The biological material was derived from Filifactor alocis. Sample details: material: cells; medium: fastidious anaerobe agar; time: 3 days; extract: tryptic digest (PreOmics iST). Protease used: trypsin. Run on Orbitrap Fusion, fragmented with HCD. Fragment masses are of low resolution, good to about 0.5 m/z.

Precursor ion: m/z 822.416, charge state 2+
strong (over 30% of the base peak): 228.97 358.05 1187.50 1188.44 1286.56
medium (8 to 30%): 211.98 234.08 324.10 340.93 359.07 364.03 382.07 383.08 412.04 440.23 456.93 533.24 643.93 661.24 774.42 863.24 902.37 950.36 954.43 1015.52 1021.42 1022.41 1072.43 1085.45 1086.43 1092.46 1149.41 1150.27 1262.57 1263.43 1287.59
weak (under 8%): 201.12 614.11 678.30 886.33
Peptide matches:
- NNEVN[Deamidated]GIQLQAEVSK (firm)
Modifications: deamidation on N5; Source protein: Lipoprotein (HMPREF0389_00927, D6GQF2); Protein's organism: Filifactor alocis; Observed mass: 1642.817 Da; Order taken from the database: A11-V13, S14-K15
Fragment matches:
* 201.12 = a2
* 211.98 = b2-NH3
* 228.97 = b2
* 234.08 = y2
* 340.93 = b3-NH3
* 358.05 = b3
* 359.07 = b3 M+1
* 533.24 = y5
* 643.93 = y12++
* 661.24 = y6
* 774.42 = y7
* 902.37 = y8
* 1015.52 = y9
* 1072.43 = y10
* 1187.50 = y11
* 1188.44 = y11 M+1
* 1286.56 = y12
* 1287.59 = y12 M+1